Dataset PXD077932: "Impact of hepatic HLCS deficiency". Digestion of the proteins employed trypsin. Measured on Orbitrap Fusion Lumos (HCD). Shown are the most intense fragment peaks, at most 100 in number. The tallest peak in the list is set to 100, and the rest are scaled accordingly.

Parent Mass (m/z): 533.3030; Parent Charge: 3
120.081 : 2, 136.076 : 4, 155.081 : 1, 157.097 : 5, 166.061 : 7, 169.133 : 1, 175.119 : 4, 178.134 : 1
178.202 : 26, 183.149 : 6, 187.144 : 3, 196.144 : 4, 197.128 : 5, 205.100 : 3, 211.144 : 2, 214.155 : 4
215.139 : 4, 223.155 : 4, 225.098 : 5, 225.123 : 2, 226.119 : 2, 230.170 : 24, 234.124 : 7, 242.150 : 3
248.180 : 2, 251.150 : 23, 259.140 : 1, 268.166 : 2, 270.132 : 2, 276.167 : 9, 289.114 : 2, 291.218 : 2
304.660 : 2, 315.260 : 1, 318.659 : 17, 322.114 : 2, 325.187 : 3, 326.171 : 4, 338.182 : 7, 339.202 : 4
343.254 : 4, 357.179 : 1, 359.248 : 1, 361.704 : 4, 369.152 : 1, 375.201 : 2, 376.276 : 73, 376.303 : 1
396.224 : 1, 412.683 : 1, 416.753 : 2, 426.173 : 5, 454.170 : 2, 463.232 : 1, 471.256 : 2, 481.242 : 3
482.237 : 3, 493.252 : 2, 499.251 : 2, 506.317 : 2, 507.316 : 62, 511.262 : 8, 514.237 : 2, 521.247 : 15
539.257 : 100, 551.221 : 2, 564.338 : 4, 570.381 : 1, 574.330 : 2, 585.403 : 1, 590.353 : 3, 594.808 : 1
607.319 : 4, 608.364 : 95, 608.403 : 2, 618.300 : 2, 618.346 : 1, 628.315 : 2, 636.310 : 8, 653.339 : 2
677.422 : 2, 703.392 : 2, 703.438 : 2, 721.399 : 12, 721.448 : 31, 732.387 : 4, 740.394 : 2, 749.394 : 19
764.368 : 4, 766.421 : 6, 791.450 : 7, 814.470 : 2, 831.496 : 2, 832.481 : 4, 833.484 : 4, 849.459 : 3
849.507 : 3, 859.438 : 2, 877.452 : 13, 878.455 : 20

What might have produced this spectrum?
1) IHSSGGPLQITMK[TMT6plex], 99%

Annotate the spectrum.
155.08 → internal-GP
183.15 → internal-PL-CO
187.14 → internal-IT-CO
197.13 → internal-IT-H2O
211.14 → internal-PL
214.16 → internal-LQ-CO
215.14 → internal-IT
223.16 → a2
225.10 → internal-HS
230.17 → whole tag
242.15 → internal-LQ
251.15 → b2
268.17 → internal-GPL
270.13 → b6^2+
289.11 → internal-SSGG
318.66 → b7^2+
325.19 → internal-GGPL
338.18 → b3
339.20 → internal-PLQ
359.25 → y1-NH3
369.15 → internal-HSSG
375.20 → b8^2+
376.28 → y1
396.22 → internal-GPLQ
482.24 → b5
507.32 → y2
511.26 → a6
521.25 → b6-H2O
539.26 → b6
590.35 → y3-H2O
608.36 → y3
618.30 → b7-H2O
636.31 → b7
703.44 → y4-H2O
721.40 → a8
721.45 → y4
749.39 → b8
831.50 → y5-H2O
832.48 → y5-NH3
849.46 → a9
849.51 → y5
859.44 → b9-H2O
877.45 → b9

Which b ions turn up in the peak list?
b2, b3, b5, b6, b7, b8 and b9.

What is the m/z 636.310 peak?
m/z 636.310 represents b7, namely the first 7 residues (IHSSGGP), charge 1+.